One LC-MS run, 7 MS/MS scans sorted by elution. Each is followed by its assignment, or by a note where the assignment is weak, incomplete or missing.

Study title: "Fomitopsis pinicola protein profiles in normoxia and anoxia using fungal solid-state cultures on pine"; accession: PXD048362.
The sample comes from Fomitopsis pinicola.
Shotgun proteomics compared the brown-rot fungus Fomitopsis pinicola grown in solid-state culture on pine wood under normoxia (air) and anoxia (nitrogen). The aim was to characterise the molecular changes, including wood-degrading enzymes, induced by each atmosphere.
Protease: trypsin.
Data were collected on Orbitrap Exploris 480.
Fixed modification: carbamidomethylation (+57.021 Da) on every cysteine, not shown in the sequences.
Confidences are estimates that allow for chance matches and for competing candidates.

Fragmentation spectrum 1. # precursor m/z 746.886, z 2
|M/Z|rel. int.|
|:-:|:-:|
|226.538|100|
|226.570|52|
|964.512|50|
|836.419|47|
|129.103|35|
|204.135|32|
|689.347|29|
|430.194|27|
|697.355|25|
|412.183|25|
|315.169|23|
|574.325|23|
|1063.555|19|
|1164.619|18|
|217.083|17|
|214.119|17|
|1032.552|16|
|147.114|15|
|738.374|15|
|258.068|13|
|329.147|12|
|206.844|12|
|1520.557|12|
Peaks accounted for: y1 (147.114), y2 (204.135), y5 (574.325), y6 (689.347), y7 (836.419), y8 (964.512), y10 (1164.619), y12^2 (697.355), b2 (214.119), b3 (329.147), b4 (430.194), y1-H2O (129.103), y3-NH3 (315.169), b4-H2O (412.183), p-NH3^2 (738.374), internal-DT (217.083)
Best match: VNDTVKFDLEQGK
Est. probability: 99%
PTMs: none
Matched intensity: 65%
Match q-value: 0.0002

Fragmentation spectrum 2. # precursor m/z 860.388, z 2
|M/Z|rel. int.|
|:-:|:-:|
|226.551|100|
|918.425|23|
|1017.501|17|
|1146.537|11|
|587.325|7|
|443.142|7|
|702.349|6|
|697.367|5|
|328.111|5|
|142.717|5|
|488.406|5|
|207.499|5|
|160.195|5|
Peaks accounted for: y5 (587.325), y6 (702.349), y8 (918.425), y9 (1017.501), y10 (1146.537), b3-H2O (328.111), b4-H2O (443.142)
Best match: ESEDLEVSEDGNQIR
Est. probability: 90%
PTMs: none
Matched intensity: 38%
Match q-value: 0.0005

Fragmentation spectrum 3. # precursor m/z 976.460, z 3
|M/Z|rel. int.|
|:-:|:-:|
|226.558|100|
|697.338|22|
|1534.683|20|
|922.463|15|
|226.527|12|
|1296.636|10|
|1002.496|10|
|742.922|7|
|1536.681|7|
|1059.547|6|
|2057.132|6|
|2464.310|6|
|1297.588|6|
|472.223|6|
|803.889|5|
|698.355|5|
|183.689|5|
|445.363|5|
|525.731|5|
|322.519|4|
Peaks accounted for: y8 (922.463), y11 (1296.636), y12^2 (697.338), b9 (1002.496), b14 (1534.683)
Best match: VYQRPGVSDGVTCDPPNYPTADYISR
Est. probability: 60%

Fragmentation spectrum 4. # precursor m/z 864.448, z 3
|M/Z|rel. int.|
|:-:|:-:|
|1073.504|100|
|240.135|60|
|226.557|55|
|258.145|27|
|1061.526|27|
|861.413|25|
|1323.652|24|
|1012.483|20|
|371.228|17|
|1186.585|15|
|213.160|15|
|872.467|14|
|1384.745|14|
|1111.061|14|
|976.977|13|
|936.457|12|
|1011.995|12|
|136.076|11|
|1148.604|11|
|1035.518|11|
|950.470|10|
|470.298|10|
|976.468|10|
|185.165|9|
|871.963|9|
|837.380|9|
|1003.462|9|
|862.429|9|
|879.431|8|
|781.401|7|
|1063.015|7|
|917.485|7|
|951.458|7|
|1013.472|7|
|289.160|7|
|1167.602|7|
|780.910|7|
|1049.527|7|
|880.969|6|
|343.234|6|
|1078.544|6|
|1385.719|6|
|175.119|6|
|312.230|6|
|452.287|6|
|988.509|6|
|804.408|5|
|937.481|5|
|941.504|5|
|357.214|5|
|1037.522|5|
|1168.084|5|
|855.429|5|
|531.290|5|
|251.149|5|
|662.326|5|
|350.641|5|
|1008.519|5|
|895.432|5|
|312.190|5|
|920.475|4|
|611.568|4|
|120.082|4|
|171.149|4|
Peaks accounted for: y1 (175.119), y2 (289.160), y4 (531.290), y6 (804.408), y7 (861.413), y8 (976.468), y9 (1073.504), y10 (1186.585), y11 (1323.652), y11^2 (662.326), y18^2 (1011.995), y19^2 (1061.526), y20^2 (1111.061), y21^2 (1167.602), b3 (258.145), b4 (371.228), b5 (470.298), y18-NH3^2 (1003.462), b3-H2O (240.135), b5-H2O (452.287), b21-H2O^2 (1078.544), a4 (343.234), internal-VI-CO (185.165), internal-VI (213.160), internal-IH (251.149), internal-VIV (312.230)
Best match: GTVIVVANEGQSIHIPDGCILENR
Est. probability: 99%
PTMs: only the fixed ones
Matched intensity: 56%
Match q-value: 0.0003

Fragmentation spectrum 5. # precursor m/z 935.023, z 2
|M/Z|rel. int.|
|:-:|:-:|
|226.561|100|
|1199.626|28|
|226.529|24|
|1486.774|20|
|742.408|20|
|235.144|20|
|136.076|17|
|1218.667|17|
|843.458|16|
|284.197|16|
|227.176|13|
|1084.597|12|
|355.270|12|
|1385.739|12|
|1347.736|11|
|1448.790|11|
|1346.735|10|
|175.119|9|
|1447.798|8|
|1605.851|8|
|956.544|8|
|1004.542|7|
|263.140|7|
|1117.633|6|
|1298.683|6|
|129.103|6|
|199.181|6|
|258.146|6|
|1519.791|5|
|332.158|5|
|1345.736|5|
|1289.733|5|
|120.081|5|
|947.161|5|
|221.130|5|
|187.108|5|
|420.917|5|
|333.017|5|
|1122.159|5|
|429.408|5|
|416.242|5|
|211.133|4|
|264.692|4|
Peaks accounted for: y1 (175.119), y6 (742.408), y7 (843.458), y8 (956.544), y9 (1084.597), y10 (1199.626), y11 (1298.683), y12 (1385.739), y13 (1486.774), b2 (227.176), b3 (284.197), b14-H2O (1448.790), a2 (199.181), internal-GVT (258.146)
Best match: LLGVTSVDQLTPELVER
Est. probability: 99%
PTMs: none
Matched intensity: 36%
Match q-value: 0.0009

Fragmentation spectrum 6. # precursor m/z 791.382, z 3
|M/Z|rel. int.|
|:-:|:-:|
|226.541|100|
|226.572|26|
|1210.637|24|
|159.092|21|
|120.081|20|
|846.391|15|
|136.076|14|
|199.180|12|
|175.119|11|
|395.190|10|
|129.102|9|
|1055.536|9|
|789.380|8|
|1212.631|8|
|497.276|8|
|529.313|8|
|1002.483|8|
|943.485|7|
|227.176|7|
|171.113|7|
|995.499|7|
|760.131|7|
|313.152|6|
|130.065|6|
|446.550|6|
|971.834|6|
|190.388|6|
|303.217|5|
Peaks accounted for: y1 (175.119), y7 (789.380), y7^2 (395.190), y8 (846.391), y10 (1002.483), b10 (1055.536), Imm-F (120.081), Imm-W (159.092)
Best match: GAPHLFGDLFWEGVGPTDVSDR
Est. probability: 60%

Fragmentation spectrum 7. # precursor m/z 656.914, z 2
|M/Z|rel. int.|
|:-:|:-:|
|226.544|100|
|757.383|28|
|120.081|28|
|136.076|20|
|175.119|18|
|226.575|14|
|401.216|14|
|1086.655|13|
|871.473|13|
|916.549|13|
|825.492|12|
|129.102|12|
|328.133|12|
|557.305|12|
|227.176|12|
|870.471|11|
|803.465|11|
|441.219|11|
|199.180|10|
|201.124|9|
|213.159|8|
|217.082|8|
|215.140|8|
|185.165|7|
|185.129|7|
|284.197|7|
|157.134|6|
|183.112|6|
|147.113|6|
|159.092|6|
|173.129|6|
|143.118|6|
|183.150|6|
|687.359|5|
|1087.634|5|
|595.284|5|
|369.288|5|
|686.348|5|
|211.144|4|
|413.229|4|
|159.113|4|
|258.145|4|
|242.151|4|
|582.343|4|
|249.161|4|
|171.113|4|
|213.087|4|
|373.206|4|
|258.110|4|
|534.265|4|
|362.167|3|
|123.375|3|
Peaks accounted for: y1 (175.119), y7 (803.465), y8 (916.549), y10 (1086.655), b2 (227.176), b3 (284.197), a2 (199.180)
Best match: LLGIITLSDVLR
Est. probability: 90%
PTMs: none
Matched intensity: 15%
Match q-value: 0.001